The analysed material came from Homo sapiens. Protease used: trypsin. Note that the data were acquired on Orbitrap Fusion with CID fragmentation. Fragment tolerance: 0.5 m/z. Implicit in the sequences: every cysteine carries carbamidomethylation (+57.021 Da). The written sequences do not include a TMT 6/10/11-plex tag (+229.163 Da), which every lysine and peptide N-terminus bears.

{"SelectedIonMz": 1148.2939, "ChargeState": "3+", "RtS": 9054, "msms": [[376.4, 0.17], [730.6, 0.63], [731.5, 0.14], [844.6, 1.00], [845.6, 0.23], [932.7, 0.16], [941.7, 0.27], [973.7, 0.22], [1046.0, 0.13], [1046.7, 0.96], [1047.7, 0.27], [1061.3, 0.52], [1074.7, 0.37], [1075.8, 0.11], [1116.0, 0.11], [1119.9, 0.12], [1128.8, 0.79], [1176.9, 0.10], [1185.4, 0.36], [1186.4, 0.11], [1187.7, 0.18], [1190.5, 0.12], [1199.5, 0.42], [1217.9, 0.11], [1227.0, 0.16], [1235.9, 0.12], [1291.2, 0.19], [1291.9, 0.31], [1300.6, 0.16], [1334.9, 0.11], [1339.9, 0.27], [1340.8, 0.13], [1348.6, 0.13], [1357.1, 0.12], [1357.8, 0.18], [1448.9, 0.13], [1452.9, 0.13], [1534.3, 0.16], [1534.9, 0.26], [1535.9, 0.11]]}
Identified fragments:
| m/z | ion |
|---|---|
| 376.4 | y1 |
| 730.6 | y5 |
| 731.5 | y5 isotope |
| 844.6 | y6 |
| 845.6 | y6 isotope |
| 932.7 | b6 or b14-H2O^2+ |
| 941.7 | b14^2+ |
| 973.7 | y7 |
| 1046.7 | b7 |
| 1047.7 | b7 isotope |
| 1074.7 | y8 |
| 1075.8 | y8 isotope |
| 1119.9 | b17-H2O^2+ |
| 1128.8 | b17^2+ |
| 1185.4 | b18^2+ |
| 1187.7 | y9 |
| 1190.5 | y19-H2O^2+ |
| 1199.5 | y19^2+ |
| 1227.0 | b19-H2O^2+ |
| 1235.9 | b19^2+ |
| 1291.2 | b20-H2O^2+ |
| 1300.6 | b20^2+ |
| 1334.9 | y10 |
| 1339.9 | b10 |
| 1340.8 | b10 isotope |
| 1348.6 | b21-H2O^2+ |
| 1448.9 | y11 |
| 1452.9 | b11 |
| 1534.3 | b25^2+ |
Putative peptide: LVFTQNNPPVLDQWLNFLTENPSGIK (high, 90%)
Formula: C154[13C]8H250N36[15N]2O44 | Precursor mass error: -3.0 ppm | Backbone bonds with an ion: 12 of 25 | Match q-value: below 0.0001 | Neutral mass: 3441.860 Da | Stretches of unproven order: L1-N7, P8-V10, D12-W14, P22-I25